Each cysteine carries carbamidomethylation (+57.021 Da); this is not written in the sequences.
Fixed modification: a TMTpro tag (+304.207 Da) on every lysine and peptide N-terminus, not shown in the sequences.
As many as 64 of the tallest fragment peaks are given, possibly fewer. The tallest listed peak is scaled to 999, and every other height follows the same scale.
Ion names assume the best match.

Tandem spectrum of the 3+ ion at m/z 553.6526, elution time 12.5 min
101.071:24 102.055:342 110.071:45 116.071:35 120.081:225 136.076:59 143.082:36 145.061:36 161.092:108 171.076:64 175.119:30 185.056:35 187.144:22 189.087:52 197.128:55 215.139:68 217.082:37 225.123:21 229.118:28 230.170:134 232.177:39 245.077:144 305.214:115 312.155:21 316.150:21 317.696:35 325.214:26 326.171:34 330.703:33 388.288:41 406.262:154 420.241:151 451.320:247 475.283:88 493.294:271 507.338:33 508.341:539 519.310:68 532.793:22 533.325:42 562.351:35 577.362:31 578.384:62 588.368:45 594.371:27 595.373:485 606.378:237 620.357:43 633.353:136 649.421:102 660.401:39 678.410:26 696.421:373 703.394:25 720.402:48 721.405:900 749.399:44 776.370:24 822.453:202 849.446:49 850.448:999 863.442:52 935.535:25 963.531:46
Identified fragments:
y1: 451.320
y2: 508.341
y3: 595.373
y4: 696.421
b1: 406.262
b2: 493.294
b3: 606.378
b4: 721.405
b5: 850.448
b6: 963.531
y3-H2O: 577.362
y4-H2O: 678.410
b2-H2O: 475.283
b3-H2O: 588.368
b4-H2O: 703.394
a3: 578.384
a5: 822.453
a6: 935.535
internal-SG: 145.061
internal-TS-CO: 161.092
internal-TS-H2O: 171.076
internal-IT-CO: 187.144
internal-TS: 189.087
internal-IT-H2O: 197.128
internal-IT: 215.139
internal-DE-CO: 217.082
internal-LD: 229.118
internal-DE: 245.077
internal-SLD: 316.150
immonium E: 102.055
whole tag: 305.214
Proposed sequence: TSLDEITSGK - high, 99%
PTMs: only the fixed ones | Formula: C59[13C]14H125N13[15N]4O25 | Calculated mass: 1657.9384 Da | Precursor error: -1.4 ppm | Backbone bonds with an ion: 9 of 9 | From protein: Centrosomal protein of 55 kDa (Cep55, Q8BT07) | Position in protein: 39-48 | Species: Mus musculus | Observed mass: 1657.936 Da | Stretches of unproven order: none

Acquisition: Organism(s): Mus musculus. Recorded for this sample: material: hematopoietic progenitor cells; extract: total proteome; mixed genotypes: Csnk1a1 wild type, heterozygous floxed, haploinsufficient, E98V mutant; fraction: 28. Protein digestion was performed with trypsin. Fragment spectra were generated by HCD and measured on Orbitrap Exploris 480.